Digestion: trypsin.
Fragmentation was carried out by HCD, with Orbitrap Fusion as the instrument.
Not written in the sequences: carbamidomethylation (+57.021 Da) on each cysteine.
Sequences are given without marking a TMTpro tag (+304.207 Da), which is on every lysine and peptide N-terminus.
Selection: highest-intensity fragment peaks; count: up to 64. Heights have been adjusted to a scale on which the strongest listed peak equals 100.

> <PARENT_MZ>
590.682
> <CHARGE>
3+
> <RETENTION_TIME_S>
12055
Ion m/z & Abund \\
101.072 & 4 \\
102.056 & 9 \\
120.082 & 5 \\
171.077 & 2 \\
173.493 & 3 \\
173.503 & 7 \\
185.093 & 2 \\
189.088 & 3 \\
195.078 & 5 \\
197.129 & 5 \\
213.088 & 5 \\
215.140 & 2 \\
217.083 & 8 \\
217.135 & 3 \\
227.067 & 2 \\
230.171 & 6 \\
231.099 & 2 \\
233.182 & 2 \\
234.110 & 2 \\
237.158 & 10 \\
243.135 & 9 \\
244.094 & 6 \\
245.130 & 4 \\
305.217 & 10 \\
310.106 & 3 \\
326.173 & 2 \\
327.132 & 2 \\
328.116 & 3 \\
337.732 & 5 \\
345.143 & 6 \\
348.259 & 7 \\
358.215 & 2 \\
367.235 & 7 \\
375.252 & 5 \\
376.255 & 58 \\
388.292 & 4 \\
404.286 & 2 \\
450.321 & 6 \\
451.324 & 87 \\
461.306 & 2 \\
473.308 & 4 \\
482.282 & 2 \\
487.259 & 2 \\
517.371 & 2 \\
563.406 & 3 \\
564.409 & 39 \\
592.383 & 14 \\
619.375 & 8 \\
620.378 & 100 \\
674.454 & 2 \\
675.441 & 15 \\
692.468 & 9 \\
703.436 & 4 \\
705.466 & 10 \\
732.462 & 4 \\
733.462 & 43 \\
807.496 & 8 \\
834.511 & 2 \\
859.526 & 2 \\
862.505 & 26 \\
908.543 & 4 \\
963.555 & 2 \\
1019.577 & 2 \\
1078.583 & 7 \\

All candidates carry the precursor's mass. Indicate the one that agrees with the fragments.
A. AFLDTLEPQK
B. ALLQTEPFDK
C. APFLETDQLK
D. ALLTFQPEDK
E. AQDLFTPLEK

C - APFLETDQLK. b and y ions that find a matching peak: 2 for A, 2 for B, 12 for C, 2 for D and 2 for E.

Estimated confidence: 99%
Ion assignments:
mz,ion
620.378,b3
451.324,y1
376.255,b1
733.462,b4
564.409,y2
862.505,b5
675.441,y3-NH3
592.383,a3
305.217,tag ion
705.466,a4
102.056,E immonium
243.135,int(LE)
692.468,y3
807.496,y4
217.083,int(TD)
348.259,a1
1078.583,b7
345.143,int(TDQ)
244.094,int(DQ)
213.088,int(ET-H2O)
120.082,F immonium
908.543,y5
101.072,Q immonium
473.308,b2
245.130,int(PF)
217.135,int(PF-CO)
189.088,int(TD-CO)
327.132,int(TDQ-H2O)
834.511,a5
358.215,int(PFL)
963.555,b6
215.140,int(LE-CO)
674.454,y3-H2O
1019.577,y6-H2O
487.259,int(PFLE)
231.099,int(ET)